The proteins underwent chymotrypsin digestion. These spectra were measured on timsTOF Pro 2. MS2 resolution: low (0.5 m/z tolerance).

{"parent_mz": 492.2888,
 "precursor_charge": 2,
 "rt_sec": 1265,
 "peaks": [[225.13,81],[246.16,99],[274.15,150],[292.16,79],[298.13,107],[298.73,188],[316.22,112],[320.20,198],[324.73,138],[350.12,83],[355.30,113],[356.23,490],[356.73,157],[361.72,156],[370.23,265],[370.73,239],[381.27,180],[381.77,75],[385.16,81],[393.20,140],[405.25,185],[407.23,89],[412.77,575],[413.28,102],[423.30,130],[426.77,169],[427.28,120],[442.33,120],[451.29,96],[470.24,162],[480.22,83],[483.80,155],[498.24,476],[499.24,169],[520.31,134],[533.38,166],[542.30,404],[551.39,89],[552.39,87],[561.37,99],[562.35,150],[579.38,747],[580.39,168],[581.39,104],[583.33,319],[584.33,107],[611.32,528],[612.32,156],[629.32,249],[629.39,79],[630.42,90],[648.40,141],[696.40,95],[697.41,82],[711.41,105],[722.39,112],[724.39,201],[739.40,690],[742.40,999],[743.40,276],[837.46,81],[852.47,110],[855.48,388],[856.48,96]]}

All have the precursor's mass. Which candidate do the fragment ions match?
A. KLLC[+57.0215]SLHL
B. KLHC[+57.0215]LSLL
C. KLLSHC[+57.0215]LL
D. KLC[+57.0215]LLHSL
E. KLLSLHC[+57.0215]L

The answer is KLLSHC[+57.0215]LL, option C. Matching b and y ions: 7 for A, 6 for B, 12 for C, 6 for D and 9 for E.

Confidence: confident
Fragment annotation:
| m/z | ion |
|---|---|
| 405.25 | y3 |
| 542.30 | y4 |
| 629.32 | y5 |
| 742.40 | y6 |
| 855.48 | y7 |
| 355.30 | b3 |
| 442.33 | b4 |
| 579.38 | b5 |
| 739.40 | b6 |
| 852.47 | b7 |
| 724.39 | y6-H2O |
| 837.46 | y7-H2O |
| 225.13 | b2-NH3 |
| 561.37 | b5-H2O |
| 562.35 | b5-NH3 |
| 722.39 | b6-NH3 |
| 580.39 | b5 isotope |
| 743.40 | y6 isotope |
| 856.48 | y7 isotope |